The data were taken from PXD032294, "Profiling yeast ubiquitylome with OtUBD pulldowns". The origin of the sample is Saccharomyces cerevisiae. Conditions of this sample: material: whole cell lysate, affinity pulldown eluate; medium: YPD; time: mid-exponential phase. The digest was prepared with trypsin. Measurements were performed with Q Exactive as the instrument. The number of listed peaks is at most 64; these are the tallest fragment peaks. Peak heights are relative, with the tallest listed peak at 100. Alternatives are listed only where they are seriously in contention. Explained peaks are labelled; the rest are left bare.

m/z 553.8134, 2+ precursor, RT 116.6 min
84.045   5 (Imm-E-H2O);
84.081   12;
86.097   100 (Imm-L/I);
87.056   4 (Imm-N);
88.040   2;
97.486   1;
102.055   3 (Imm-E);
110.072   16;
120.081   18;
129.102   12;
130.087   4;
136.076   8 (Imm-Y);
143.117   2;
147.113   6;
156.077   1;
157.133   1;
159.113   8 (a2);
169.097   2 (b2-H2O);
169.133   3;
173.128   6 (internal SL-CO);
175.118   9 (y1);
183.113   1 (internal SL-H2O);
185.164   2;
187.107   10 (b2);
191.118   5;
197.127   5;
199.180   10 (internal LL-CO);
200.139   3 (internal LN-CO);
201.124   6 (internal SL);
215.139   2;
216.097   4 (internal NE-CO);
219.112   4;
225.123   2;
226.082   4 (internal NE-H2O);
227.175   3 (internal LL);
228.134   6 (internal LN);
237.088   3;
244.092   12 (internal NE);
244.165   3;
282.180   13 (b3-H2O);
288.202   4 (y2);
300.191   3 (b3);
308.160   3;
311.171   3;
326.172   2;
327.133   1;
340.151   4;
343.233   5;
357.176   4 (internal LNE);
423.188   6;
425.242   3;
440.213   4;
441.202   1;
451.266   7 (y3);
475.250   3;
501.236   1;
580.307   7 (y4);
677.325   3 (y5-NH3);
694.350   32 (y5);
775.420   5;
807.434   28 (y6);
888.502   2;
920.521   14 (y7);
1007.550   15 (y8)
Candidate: VSLLNEYIR (99%)
Modified residues: none
Chemical formula: C50H83N13O15
Intensity explained: 69%
Bond coverage: 8 of 8
Protein: ARF guanine-nucleotide exchange factor 2 (GEA2, P39993)
Protein positions: 621-629
Protein's organism: Saccharomyces cerevisiae
Residues whose order the peaks leave open: none